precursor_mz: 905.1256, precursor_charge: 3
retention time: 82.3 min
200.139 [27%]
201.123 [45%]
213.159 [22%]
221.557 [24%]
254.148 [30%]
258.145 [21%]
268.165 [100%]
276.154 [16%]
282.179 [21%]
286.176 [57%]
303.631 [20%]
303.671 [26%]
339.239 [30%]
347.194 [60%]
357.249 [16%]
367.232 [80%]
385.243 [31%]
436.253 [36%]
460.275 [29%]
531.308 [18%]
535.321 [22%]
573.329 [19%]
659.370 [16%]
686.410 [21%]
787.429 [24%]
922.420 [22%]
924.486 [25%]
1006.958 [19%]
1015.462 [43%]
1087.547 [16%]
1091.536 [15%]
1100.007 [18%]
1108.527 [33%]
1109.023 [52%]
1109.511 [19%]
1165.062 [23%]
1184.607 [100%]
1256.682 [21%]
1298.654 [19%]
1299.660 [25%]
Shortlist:
- LATVISVWNSDTQNPYHQQALAEK (secure)
Mods: none; Monoisotopic mass: 2712.3507 Da; Species: Homo sapiens; Observed mass: 2712.355 Da; Residues the ladder does not order: L1-T3, S6-V7, N9-Q13, E23-K24
Fragment annotation: 201.123 = int. TV, 213.159 = int. VI, 258.145 = y2-H2O, 268.165 = b3-H2O, 276.154 = y2, 286.176 = b3, 347.194 = y3, 357.249 = a4, 367.232 = b4-H2O, 385.243 = b4, 460.275 = y4, 531.308 = y5, 659.370 = y6, 787.429 = y7, 922.420 = y16 2+, 924.486 = y8, 1006.958 = y17-NH3 2+, 1015.462 = y17 2+, 1087.547 = y9, 1100.007 = y19-NH3 2+, 1108.527 = y19 2+, 1109.023 = y19 2+ 13C, 1165.062 = y20 2+, 1184.607 = y10, 1298.654 = y11, 1299.660 = y11 13C

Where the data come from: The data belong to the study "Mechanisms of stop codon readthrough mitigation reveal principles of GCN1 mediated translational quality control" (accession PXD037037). Species in the dataset: Caenorhabditis elegans and Homo sapiens. Protease: trypsin. The mass spectrometer used was Q Exactive HF, with HCD as the fragmentation method.